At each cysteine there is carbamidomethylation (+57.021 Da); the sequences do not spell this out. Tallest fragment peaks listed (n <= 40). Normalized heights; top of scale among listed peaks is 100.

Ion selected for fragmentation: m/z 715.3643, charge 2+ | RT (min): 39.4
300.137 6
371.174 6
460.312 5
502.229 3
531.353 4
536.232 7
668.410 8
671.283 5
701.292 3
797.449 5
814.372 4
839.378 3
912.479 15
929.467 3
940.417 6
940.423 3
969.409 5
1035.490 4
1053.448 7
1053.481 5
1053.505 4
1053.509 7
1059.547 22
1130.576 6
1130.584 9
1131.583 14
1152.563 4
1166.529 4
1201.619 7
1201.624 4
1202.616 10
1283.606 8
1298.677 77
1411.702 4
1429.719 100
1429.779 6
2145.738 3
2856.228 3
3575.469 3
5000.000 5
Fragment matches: {"460.31": "y4", "531.35": "y5 +A", "668.41": "y6 +H", "797.45": "y7 +E", "912.48": "y8 +D", "1059.55": "y9 +F", "1130.58": "y10 +A", "1201.62": "y11 +A", "1298.68": "y12 +P", "300.14": "b3 +MPA", "371.17": "b4 +A", "536.23": "b10++", "1283.61": "b12 +IV", "1053.45": "b10-H2O", "1166.53": "b11-H2O", "1429.72": "p", "502.23": "int PAAFD"}
Shortlist:
1) MPAAFDEHATIVK - 99%
Formula: C64H100N16O19S; Monoisotopic mass: 1428.7071 Da; Precursor error: +4.8 ppm; Explained intensity: 72%; Bonds covered: 11 of 12; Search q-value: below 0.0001; Neutral mass: 1428.714 Da; Residues the ladder does not order: I11-V12

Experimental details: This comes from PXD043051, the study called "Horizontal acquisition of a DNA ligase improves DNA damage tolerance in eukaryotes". Taxon: Adineta vaga. The sample: material: whole animal soluble protein extract. Proteins were cut into peptides with trypsin. For these measurements the instrument was timsTOF Pro.